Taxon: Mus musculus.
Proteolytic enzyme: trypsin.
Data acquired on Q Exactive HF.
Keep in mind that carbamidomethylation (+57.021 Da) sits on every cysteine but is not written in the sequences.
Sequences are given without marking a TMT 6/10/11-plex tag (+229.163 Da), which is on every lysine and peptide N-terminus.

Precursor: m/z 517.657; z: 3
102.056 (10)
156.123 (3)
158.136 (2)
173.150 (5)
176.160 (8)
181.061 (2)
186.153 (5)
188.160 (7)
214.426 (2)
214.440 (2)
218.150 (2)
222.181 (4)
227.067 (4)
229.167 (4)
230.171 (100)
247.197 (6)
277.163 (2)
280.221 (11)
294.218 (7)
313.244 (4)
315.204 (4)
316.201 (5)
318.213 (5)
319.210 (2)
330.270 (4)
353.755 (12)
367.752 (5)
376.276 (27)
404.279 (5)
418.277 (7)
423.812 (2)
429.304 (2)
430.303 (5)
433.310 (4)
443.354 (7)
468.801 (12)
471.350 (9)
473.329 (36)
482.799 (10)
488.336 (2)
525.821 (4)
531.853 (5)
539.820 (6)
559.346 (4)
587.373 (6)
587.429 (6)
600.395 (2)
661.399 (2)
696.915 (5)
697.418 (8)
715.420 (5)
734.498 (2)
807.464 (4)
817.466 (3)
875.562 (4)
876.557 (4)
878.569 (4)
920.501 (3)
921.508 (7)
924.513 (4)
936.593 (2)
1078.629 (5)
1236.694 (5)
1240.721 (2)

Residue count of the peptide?
7 amino acid residues.

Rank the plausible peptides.
KFTENPK, probability 99%

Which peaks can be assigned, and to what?
376.28: y1
473.33: y2
587.37: y3
817.47: y5
587.43: b1
294.22: b1++
734.50: b2
367.75: b2++
418.28: b3++
482.80: b4++
1078.63: b5
539.82: b5++
102.06: imm E
230.17: whole tag